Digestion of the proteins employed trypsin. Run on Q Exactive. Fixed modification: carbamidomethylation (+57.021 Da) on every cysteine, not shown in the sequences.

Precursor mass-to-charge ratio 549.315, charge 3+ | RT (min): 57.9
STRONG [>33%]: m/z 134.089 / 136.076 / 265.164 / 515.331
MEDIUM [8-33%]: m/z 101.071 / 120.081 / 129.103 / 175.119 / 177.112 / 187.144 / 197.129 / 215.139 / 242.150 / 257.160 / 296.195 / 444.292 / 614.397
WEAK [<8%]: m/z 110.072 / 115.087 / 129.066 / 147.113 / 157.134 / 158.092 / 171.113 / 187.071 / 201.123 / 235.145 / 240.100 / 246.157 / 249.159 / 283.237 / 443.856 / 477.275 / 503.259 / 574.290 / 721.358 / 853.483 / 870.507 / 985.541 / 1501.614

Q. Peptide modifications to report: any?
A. No, there is none to report.

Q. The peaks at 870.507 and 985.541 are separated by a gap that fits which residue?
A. That is a gap of 115.034, so it matches aspartate (D) (residue mass 115.027).

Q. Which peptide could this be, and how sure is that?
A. ITVYLADQQVAAVVR [99%]

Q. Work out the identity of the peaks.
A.
| m/z | ion |
|---|---|
| 101.071 | imm(Q) |
| 136.076 | imm(Y) |
| 158.092 | y1-NH3 |
| 171.113 | int(VA) |
| 175.119 | y1 |
| 187.071 | int(AD) |
| 187.144 | a2 |
| 197.129 | b2-H2O |
| 201.123 | int(TV) |
| 215.139 | b2 |
| 242.150 | int(VAA) |
| 257.160 | y2-NH3 |
| 296.195 | b3-H2O |
| 444.292 | y4 |
| 477.275 | b4 |
| 515.331 | y5 |
| 614.397 | y6 |
| 853.483 | y8-NH3 |
| 870.507 | y8 |
| 985.541 | y9 |

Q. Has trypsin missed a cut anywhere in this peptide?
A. Missed cleavages: none.